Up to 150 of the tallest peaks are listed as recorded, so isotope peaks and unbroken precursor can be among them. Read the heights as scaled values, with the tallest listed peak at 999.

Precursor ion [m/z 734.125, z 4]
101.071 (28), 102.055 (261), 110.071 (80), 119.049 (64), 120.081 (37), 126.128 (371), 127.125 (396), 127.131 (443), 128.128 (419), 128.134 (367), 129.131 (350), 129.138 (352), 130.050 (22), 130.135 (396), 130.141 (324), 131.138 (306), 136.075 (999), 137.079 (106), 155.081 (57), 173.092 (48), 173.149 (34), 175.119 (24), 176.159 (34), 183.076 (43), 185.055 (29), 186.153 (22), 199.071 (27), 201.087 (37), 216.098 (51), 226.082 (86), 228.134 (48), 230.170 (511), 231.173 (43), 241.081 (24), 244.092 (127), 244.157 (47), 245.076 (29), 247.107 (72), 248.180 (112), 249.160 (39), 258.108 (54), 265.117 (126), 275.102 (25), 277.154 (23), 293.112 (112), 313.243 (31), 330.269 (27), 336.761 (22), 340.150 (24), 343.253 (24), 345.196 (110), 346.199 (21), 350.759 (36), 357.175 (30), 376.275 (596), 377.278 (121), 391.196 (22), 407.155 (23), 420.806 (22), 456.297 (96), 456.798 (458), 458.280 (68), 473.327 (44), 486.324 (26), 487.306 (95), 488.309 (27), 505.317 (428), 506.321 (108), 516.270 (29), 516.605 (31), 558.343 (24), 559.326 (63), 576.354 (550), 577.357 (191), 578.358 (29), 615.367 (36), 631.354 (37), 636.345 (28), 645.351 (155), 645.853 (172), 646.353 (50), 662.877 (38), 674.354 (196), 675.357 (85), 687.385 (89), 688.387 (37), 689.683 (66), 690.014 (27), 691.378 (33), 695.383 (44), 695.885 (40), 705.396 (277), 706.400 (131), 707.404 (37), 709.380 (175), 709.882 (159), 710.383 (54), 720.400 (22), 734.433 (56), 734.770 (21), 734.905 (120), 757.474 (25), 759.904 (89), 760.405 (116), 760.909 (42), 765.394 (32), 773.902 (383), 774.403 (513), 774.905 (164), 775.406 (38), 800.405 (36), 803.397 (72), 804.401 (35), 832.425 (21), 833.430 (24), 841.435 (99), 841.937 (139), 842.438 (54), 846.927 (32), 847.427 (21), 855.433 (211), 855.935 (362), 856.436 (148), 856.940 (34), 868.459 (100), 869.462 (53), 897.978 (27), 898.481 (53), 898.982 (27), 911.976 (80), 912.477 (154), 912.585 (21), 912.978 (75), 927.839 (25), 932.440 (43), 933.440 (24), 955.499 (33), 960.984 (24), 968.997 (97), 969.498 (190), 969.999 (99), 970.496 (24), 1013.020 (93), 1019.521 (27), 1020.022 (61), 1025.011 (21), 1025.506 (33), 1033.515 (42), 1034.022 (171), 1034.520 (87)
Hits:
* (+229.16)-DLTDEEK(+229.16)QEYLNEYEAEK(+229.16) (firm, 99%)
Mods: a TMT 6/10/11-plex tag on the N-terminus, a TMT 6/10/11-plex tag on K7 and a TMT 6/10/11-plex tag on K18
Formula: C120[13C]12H204N25[15N]3O46
Intensity explained: 81%
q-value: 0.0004
Taxon: Mus musculus
Order taken from the database: none
Peaks accounted for:
Q immonium: 101.07
E immonium: 102.06
tag reporter: 126.13
tag reporter: 127.13
tag reporter: 127.13
tag reporter: 128.13
tag reporter: 128.13
tag reporter: 129.13
tag reporter: 129.14
tag reporter: 130.14
tag reporter: 130.14
tag reporter: 131.14
Y immonium: 136.08
Y immonium isotope: 137.08
internal EA-CO: 173.09
internal EA-H2O: 183.08
internal EA: 201.09
internal NE-CO: 216.10
internal NE-H2O: 226.08
internal LN: 228.13
whole tag: 230.17
whole tag isotope: 231.17
internal NE: 244.09
y2-H2O++: 244.16
internal DE: 245.08
internal YL-CO: 249.16
internal QE: 258.11
internal EY-CO: 265.12
internal EY-H2O: 275.10
internal YL: 277.15
internal EY: 293.11
b1+: 345.20
b1+ isotope: 346.20
internal LNE: 357.18
y1+: 376.28
y1+ isotope: 377.28
internal YLN: 391.20
internal NEY: 407.16
b2+: 458.28
internal K(+229.16)Q: 486.32
y2-H2O+: 487.31
y2-H2O+ isotope: 488.31
y2+: 505.32
y2+ isotope: 506.32
y3-H2O+: 558.34
b3+: 559.33
y3+: 576.35
y3+ isotope: 577.36
y3+ 2nd isotope: 578.36
internal EK(+229.16)Q: 615.37
b7-H2O++: 636.35
b7++: 645.35
b7++ isotope: 645.85
b7++ 2nd isotope: 646.35
b4+: 674.35
b4+ isotope: 675.36
y4-H2O+: 687.39
y4-H2O+ isotope: 688.39
y4+: 705.40
y4+ isotope: 706.40
y4+ 2nd isotope: 707.40
b8++: 709.38
b8++ isotope: 709.88
b8++ 2nd isotope: 710.38
b9-NH3++: 765.39
b9++: 773.90
b9++ isotope: 774.40
b9++ 2nd isotope: 774.91
a5+: 775.41
b5+: 803.40
b5+ isotope: 804.40
b10-NH3++: 846.93
b10-NH3++ isotope: 847.43
b10++: 855.43
b10++ isotope: 855.94
b10++ 2nd isotope: 856.44
b10++ 3rd isotope: 856.94
y5+: 868.46
y5+ isotope: 869.46
b11++: 911.98
b11++ isotope: 912.48
b11++ 2nd isotope: 912.98
b6+: 932.44
b6+ isotope: 933.44
b12++: 969.00
b12++ isotope: 969.50
b12++ 2nd isotope: 970.00
b12++ 3rd isotope: 970.50
b13-NH3++: 1025.01
b13-NH3++ isotope: 1025.51
b13++: 1033.52

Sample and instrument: Material from Mus musculus was analysed. Sample details: material: primary lung fibroblasts; tmt channels: control, hypoosmotic, hyperosmotic, low temperature, high temperature (duplicates) mixed in one run. The protein sample was treated with trypsin for digestion. MS2 spectra: HCD, acquired on Q Exactive.